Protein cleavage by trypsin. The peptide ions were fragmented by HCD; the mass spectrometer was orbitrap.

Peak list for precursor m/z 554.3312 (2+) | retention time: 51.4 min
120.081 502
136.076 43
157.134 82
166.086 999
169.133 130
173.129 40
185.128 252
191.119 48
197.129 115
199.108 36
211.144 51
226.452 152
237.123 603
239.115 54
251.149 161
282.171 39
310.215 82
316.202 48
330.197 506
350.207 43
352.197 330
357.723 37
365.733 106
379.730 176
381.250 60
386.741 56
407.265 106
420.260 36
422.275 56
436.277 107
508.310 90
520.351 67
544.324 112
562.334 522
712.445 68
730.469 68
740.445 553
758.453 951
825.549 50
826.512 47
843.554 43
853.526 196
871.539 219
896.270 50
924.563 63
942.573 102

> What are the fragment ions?
166.09: y1
237.12: y2
350.21: y3
251.15: b2
352.20: b3
562.33: b5
330.20: b6^2
758.45: b7
379.73: b7^2
871.54: b8
436.28: b8^2
942.57: b9
544.32: b5-H2O
740.45: b7-H2O
853.53: b8-H2O
924.56: b9-H2O
157.13: internal LA-CO
169.13: internal PV-CO
185.13: internal LA
197.13: internal PV
199.11: internal TP
211.14: internal PL
239.12: internal HT
381.25: internal PVLA
407.27: internal PLPV
520.35: internal PLPVL
120.08: F immonium

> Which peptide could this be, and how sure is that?
  LHTPLPVLAF (prob. 0.99)

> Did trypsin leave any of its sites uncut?
No missed sites.

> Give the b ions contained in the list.
b2, b3, b5, b6, b7, b8 and b9.